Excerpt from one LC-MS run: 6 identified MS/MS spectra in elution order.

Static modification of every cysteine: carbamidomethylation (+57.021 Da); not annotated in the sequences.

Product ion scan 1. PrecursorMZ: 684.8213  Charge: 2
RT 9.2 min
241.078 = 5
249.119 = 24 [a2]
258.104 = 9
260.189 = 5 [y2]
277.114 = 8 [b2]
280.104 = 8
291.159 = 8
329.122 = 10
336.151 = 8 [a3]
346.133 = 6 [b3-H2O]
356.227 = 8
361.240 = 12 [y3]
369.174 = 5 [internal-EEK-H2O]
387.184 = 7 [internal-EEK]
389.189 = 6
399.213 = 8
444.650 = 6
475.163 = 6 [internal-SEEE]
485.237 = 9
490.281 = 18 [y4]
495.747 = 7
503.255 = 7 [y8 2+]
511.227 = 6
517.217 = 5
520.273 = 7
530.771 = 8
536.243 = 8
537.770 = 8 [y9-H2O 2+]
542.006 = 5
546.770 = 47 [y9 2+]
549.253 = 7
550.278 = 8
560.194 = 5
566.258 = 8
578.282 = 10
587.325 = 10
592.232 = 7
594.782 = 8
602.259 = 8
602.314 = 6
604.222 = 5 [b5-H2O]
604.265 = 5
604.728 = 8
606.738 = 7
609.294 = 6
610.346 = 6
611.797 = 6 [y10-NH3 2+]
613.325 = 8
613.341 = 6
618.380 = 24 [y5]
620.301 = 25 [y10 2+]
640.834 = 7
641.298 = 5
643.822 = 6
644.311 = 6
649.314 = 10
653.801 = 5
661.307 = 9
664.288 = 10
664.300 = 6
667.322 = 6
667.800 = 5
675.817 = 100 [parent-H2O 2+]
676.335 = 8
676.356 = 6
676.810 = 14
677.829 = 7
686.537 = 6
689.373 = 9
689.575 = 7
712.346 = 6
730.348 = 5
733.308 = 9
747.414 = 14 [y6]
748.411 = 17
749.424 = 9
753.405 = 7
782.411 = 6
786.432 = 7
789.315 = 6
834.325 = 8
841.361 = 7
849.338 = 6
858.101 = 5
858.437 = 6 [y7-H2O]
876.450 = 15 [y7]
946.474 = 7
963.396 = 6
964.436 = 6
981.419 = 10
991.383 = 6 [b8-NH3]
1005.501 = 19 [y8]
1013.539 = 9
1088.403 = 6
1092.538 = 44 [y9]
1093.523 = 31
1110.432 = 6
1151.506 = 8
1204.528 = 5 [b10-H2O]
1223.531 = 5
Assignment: EFSEEEKETLK (99%)
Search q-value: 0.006

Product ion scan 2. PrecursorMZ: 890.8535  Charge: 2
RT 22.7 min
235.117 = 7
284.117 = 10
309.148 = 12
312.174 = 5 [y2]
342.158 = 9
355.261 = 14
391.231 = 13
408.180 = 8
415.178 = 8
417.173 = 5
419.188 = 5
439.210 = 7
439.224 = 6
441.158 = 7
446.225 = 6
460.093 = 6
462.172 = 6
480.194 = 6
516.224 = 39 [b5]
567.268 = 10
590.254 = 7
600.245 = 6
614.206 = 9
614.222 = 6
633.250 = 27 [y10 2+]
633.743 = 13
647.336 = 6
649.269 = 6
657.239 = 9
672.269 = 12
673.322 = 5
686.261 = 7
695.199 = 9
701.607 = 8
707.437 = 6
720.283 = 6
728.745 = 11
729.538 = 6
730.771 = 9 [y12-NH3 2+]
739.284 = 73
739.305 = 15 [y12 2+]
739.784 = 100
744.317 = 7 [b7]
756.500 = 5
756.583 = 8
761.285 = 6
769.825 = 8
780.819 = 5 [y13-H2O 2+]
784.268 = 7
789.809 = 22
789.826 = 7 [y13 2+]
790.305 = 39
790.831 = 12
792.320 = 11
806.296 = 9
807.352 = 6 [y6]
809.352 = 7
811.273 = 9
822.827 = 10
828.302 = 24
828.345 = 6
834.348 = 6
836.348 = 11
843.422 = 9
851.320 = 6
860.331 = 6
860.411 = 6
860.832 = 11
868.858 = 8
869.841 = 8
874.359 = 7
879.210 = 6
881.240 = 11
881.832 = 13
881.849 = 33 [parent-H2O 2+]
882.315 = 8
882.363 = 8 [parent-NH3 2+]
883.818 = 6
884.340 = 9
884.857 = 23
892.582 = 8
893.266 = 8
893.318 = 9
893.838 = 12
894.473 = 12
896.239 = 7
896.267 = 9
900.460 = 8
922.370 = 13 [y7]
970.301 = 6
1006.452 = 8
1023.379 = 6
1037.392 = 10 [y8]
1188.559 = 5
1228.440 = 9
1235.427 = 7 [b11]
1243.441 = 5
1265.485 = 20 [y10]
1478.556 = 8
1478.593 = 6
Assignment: TTTPDPMDDTCFSHR (99%)
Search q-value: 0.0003

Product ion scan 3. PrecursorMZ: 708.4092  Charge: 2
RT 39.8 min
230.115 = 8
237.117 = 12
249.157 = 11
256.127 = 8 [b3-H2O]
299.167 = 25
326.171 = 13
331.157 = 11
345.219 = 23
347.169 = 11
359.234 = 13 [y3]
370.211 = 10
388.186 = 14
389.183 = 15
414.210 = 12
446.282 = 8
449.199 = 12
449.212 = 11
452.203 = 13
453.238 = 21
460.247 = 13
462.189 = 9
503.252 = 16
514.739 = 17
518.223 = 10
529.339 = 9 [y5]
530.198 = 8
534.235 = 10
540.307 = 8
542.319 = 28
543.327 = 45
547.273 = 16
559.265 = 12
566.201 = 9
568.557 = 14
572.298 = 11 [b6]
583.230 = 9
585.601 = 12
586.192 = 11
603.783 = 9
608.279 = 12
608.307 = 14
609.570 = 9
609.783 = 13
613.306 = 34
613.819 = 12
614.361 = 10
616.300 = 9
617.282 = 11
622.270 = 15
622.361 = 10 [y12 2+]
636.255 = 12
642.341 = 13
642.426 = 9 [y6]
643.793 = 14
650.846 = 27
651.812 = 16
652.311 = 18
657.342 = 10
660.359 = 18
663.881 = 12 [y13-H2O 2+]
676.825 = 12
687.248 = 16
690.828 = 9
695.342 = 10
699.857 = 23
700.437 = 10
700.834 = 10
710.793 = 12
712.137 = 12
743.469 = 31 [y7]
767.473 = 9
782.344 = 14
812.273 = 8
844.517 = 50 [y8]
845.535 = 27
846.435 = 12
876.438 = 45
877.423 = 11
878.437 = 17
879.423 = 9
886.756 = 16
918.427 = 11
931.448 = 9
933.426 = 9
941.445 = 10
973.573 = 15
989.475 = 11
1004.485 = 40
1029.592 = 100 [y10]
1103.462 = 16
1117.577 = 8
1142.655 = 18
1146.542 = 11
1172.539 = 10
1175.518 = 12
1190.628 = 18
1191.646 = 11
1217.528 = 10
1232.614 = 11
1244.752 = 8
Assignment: ATTIGQTTLVAIAR (99%)
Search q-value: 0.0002

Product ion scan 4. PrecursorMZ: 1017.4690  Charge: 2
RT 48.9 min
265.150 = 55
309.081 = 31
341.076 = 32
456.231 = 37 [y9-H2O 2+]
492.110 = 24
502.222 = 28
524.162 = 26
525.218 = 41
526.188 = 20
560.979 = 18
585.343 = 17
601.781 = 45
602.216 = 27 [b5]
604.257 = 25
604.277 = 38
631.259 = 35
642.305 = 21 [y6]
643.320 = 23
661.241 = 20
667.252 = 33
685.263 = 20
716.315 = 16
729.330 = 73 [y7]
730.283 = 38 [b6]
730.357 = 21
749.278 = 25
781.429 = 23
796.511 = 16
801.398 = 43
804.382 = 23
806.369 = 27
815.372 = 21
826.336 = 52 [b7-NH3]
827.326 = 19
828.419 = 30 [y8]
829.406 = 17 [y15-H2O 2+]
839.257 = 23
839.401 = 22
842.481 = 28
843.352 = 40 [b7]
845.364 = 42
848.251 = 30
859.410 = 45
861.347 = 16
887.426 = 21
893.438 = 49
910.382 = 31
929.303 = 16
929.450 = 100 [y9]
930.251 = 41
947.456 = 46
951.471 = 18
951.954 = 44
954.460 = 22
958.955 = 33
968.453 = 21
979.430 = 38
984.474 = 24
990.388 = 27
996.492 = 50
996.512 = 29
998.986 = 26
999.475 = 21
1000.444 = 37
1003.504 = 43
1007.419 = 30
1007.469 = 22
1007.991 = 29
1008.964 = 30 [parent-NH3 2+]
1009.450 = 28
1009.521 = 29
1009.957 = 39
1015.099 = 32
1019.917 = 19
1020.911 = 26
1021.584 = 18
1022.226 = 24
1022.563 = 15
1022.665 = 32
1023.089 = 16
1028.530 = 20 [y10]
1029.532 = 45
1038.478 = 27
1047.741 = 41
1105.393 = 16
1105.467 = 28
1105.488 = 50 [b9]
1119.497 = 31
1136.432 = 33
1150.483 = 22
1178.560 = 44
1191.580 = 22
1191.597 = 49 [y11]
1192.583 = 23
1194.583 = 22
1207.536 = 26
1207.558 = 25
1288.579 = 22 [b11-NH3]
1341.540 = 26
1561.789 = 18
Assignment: WDGDQQLYVTVSSTYSGK (90%)
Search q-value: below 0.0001

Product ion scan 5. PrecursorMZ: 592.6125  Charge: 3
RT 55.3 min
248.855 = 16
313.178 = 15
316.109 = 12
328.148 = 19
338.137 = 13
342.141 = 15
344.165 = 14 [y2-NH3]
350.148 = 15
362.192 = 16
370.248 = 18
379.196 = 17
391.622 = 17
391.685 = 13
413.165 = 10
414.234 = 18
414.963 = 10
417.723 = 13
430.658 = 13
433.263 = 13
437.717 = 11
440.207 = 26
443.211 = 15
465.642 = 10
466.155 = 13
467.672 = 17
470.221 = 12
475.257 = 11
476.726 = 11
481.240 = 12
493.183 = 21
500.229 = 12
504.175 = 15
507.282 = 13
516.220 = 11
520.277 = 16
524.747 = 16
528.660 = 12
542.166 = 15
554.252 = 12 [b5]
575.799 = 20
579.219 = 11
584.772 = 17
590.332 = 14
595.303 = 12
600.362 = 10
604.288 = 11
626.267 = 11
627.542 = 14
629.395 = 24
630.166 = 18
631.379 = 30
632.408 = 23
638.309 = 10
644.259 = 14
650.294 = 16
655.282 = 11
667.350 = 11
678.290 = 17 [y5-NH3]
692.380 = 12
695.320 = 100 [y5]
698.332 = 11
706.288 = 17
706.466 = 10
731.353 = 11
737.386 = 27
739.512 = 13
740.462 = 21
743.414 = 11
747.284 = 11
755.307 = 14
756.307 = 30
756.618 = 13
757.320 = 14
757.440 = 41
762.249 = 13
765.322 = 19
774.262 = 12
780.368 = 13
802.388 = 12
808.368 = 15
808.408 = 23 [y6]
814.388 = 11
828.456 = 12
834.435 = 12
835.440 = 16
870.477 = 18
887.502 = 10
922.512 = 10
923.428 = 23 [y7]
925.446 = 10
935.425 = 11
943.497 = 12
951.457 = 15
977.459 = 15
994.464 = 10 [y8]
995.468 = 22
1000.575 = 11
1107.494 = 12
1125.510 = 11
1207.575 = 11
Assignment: VNPDQVEADIGNYWR (90%)
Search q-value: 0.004

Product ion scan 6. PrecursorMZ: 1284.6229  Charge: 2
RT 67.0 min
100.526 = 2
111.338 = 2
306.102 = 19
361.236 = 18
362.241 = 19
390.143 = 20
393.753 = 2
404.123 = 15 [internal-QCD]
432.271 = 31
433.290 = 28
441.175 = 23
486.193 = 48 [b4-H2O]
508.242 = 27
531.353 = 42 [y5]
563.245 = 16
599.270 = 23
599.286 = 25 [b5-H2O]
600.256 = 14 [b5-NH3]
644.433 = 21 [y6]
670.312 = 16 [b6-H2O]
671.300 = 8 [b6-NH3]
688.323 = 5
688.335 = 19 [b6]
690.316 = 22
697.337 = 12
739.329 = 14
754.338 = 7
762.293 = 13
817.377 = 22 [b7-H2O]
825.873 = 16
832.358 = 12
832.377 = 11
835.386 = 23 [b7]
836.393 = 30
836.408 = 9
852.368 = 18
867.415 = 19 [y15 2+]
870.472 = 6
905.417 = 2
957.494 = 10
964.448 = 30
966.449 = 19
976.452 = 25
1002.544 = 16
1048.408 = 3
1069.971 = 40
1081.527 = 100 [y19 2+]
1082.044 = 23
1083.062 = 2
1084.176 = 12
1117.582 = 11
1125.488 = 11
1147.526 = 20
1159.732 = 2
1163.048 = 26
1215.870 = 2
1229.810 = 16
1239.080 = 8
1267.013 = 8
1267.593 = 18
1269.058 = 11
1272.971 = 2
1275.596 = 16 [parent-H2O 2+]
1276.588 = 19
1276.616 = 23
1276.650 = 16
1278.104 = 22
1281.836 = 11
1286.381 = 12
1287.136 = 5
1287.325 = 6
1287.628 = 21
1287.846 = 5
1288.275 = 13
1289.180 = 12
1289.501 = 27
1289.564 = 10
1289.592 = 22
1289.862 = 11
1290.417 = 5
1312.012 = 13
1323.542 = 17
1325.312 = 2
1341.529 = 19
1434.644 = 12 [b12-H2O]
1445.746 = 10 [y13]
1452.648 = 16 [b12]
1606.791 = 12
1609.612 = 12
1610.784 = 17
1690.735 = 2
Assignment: ENYPLAFQCDTLDNNEIVATIK (90%)
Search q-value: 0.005

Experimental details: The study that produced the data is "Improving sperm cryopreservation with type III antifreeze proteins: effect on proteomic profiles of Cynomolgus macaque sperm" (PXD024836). Conditions of this sample: organism: Macaca fascicularis; material: sperm. Proteolytic enzyme: trypsin. Mass spectrometer: timsTOF Pro.